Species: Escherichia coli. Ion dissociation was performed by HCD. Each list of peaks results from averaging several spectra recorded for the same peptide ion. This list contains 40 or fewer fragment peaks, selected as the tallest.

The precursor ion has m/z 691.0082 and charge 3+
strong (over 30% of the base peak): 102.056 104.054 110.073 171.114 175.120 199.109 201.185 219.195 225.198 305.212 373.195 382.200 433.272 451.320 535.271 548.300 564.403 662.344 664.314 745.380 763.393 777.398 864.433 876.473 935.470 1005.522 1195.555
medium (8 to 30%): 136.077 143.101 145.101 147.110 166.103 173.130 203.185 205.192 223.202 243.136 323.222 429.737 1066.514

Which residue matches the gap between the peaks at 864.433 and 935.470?
For a gap of 71.037, the match is alanine (A), with residue mass 71.037.

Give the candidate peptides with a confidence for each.
[+304.2054]-QDNTIEMASLESC[+57.0215]IR (prob. 99%)

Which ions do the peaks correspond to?
102.056 = immonium E, 104.054 = immonium M, 175.120 = y1, 243.136 = internal IE, 305.212 = intact tag, 433.272 = b1, 535.271 = y4, 548.300 = b2, 662.344 = b3, 664.314 = y5, 745.380 = b4-H2O, 763.393 = b4, 777.398 = y6, 864.433 = y7, 876.473 = b5, 935.470 = y8, 1005.522 = b6, 1066.514 = y9, 1195.555 = y10

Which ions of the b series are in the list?
b1, b2, b3, b4, b5 and b6.